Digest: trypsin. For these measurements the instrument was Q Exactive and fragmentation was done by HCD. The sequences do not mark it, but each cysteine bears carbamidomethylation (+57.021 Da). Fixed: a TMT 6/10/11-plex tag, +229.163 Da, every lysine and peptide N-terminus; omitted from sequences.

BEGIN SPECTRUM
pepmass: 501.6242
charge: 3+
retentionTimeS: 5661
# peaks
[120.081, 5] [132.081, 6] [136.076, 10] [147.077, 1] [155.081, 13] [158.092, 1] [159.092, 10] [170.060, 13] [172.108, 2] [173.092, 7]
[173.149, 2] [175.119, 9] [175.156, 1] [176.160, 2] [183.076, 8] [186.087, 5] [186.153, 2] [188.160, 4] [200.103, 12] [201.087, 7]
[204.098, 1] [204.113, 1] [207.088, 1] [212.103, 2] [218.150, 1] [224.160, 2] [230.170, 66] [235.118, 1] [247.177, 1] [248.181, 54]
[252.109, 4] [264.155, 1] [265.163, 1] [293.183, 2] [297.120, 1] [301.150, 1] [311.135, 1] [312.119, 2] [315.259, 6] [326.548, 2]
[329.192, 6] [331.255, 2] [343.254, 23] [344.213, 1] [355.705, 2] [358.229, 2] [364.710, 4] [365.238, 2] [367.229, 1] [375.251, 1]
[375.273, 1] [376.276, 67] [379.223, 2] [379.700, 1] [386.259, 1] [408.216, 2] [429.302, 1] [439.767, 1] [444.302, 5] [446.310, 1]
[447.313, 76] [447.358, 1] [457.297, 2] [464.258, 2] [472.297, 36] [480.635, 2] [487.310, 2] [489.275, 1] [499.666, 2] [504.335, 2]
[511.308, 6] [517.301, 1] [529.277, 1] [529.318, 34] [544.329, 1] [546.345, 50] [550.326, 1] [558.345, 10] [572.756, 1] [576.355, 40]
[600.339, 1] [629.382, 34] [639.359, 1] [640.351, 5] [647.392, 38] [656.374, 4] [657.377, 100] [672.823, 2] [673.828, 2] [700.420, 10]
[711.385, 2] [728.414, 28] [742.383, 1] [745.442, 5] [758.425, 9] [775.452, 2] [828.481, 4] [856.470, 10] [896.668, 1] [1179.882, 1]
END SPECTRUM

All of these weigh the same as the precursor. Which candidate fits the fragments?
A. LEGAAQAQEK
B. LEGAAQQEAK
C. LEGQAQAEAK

It's C: LEGQAQAEAK. Count of matched b and y ions: 4 for A, 7 for B and 12 for C.

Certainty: 99%
Fragment ions: 158.092 (internal GQ-CO); 172.108 (internal QA-CO); 173.092 (internal AE-CO); 183.076 (internal AE-H2O); 186.087 (internal GQ); 200.103 (internal QA); 201.087 (internal AE); 224.160 (y2^2); 230.170 (cleaved tag); 315.259 (a1); 343.254 (b1); 376.276 (y1); 379.223 (y5-H2O^2); 429.302 (y2-H2O); 444.302 (a2); 447.313 (y2); 472.297 (b2); 511.308 (b3-H2O); 529.318 (b3); 558.345 (y3-H2O); 576.355 (y3); 629.382 (y4-H2O); 640.351 (b4-NH3); 647.392 (y4); 657.377 (b4); 700.420 (a5); 711.385 (b5-NH3); 728.414 (b5); 758.425 (y5-NH3); 775.452 (y5); 828.481 (y6-H2O); 856.470 (b6)